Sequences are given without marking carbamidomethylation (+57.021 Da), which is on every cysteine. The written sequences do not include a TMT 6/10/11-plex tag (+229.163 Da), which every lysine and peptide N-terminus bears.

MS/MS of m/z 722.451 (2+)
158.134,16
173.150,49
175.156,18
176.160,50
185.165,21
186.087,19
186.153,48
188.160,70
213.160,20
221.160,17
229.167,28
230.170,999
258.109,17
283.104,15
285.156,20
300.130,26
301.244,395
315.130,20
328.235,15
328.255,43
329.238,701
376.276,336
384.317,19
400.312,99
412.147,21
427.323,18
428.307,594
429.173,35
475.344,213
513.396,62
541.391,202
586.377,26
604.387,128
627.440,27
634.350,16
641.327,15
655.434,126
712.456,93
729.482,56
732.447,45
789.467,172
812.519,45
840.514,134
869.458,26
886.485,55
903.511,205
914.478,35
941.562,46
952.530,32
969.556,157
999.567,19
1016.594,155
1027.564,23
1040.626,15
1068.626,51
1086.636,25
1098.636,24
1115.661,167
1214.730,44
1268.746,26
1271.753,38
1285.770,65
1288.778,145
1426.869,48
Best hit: VVINGQEVK
Conf.: near certain
Mods: only the fixed ones
Calculated monoisotopic mass: 1442.8863 Da
Protein match: Leukotriene A-4 hydrolase (LTA4H, P09960)
Precursor neutral mass: 1442.887 Da
Order taken from the database: none
Peak identities:
- 185.17: int(VI-CO)
- 186.09: int(GQ)
- 213.16: int(VI)
- 230.17: whole tag
- 258.11: int(QE)
- 285.16: int(ING)
- 300.13: int(NGQ)
- 301.24: a1
- 315.13: int(GQE)
- 329.24: b1
- 376.28: y1
- 400.31: a2
- 428.31: b2
- 429.17: int(NGQE)
- 475.34: y2
- 513.40: a3
- 541.39: b3
- 586.38: y3-H2O
- 604.39: y3
- 627.44: a4
- 655.43: b4
- 712.46: b5
- 732.45: y4
- 789.47: y5
- 812.52: a6
- 840.51: b6
- 886.49: y6-NH3
- 903.51: y6
- 941.56: a7
- 952.53: b7-NH3
- 969.56: b7
- 999.57: y7-NH3
- 1016.59: y7
- 1040.63: a8
- 1068.63: b8
- 1098.64: y8-NH3
- 1115.66: y8

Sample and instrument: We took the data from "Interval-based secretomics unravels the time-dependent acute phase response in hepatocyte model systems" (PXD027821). Sample species: Homo sapiens. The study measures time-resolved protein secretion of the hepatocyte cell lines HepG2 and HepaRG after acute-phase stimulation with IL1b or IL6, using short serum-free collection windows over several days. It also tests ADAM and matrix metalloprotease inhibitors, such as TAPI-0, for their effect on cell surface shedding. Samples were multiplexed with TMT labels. The sample: material: secretome (cell culture supernatant). The protease used was trypsin. For these measurements the instrument was Q Exactive.